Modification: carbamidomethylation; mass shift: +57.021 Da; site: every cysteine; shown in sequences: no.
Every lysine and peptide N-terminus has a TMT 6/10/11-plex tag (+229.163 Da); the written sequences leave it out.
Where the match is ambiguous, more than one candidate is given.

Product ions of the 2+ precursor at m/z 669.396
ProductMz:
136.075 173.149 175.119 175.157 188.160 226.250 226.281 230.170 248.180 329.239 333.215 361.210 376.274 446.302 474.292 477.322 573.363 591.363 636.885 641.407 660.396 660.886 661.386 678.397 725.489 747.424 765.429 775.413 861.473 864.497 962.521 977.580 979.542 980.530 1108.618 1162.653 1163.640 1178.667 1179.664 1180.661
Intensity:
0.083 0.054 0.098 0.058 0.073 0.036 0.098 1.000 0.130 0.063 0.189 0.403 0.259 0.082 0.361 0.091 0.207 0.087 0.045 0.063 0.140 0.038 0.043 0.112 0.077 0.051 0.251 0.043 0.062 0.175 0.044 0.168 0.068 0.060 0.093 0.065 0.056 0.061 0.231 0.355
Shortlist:
1. MLVSSNTK, probability 0.99
Modified residues: only the fixed ones
Monoisotopic mass: 1336.7790 Da
Explained intensity: 66%
Cleavages seen: 7 of 7
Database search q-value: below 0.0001
Protein match: KAT8 regulatory NSL complex subunit 3 (KANSL3, Q9P2N6)
Taxon: Homo sapiens
Stretches of unproven order: none
Fragment ions:
mz,ion
230.170,tag ion
333.215,a1
361.210,b1
376.274,y1
446.302,a2
474.292,b2
477.322,y2
573.363,b3
591.363,y3
660.396,b4
660.886,precursor-NH3^2+
661.386,precursor-NH3^2+ M+1
678.397,y4
747.424,b5
765.429,y5
861.473,b6
864.497,y6
962.521,b7
977.580,y7

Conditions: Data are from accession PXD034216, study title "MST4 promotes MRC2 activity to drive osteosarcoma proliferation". The biological source of the sample is Homo sapiens. Recorded for this sample: strain: SaOS-2; material: osteosarcoma cells; tmt mix: MST4 overexpression and empty vector control, three replicates each. Enzyme used for proteolysis: trypsin. Fragmentation by HCD; spectra measured on Orbitrap Fusion.